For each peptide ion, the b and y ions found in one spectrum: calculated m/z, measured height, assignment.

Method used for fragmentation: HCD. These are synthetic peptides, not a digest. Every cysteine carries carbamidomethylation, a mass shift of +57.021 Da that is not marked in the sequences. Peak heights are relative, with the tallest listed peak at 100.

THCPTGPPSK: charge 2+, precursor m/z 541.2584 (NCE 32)
239.114 100 b2+
331.198 9 y3+
399.145 62 b3+
428.250 21 y4+
490.735 46 y9++
586.320 7 y6+
683.372 98 y7+
843.403 89 y8+

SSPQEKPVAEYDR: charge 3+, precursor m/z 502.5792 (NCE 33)
175.071 44 b2+
175.119 28 y1+
290.146 6 y2+
291.630 1 y4++
377.690 1 b7++
425.209 21 y7++
453.209 35 y3+
489.256 10 y8++
553.777 13 y9++
582.252 28 y4+
608.796 28 b11++
617.807 23 y10++
653.289 57 y5+
657.320 5 b6+
666.333 100 y11++
709.849 2 y12++
752.357 9 y6+
849.410 52 y7+
977.505 7 y8+
1106.548 10 y9+
1234.606 1 y10+

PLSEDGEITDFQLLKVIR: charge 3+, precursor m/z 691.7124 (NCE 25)
175.119 5 y1+
211.144 34 b2+
288.203 2 y2+
298.176 8 b3+
371.271 2 y6++
387.271 5 y3+
427.219 6 b4+
508.834 10 y8++
515.366 6 y4+
542.246 7 b5+
566.348 2 y9++
616.872 6 y10++
628.450 7 y5+
673.414 8 y11++
728.310 4 b7+
737.935 3 y12++
741.535 6 y6+
766.446 17 y13++
823.959 15 y14++
841.394 3 b8+
869.593 2 y7+
888.481 13 y15++
931.997 100 y16++
988.539 18 y17++
1016.661 2 y8+
1057.468 7 b10+
1131.688 2 y9+
1232.736 3 y10+

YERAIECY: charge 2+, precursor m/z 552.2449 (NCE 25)
182.081 39 y1+
293.113 5 b2+
317.171 1 b5++
342.112 51 y2+
381.693 9 b6++
449.214 5 b3+
461.708 19 b7++
470.713 1 y7++
471.154 7 y3+
520.251 7 b4+
584.238 1 y4+
633.336 43 b5+
655.276 1 y5+
762.378 100 b6+
811.377 10 y6+
922.409 50 b7+
940.419 6 y7+

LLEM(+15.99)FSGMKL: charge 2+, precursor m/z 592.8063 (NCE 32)
132.102 9 y1+
227.175 64 b2+
260.197 55 y2+
356.218 17 b3+
391.237 6 y3+
448.259 20 y4+
479.722 6 y8++
503.253 6 b4+
535.291 37 y5+
682.359 48 y6+
829.395 44 y7+
925.416 4 b8+
958.437 100 y8+
1053.511 3 b9+
1071.521 32 y9+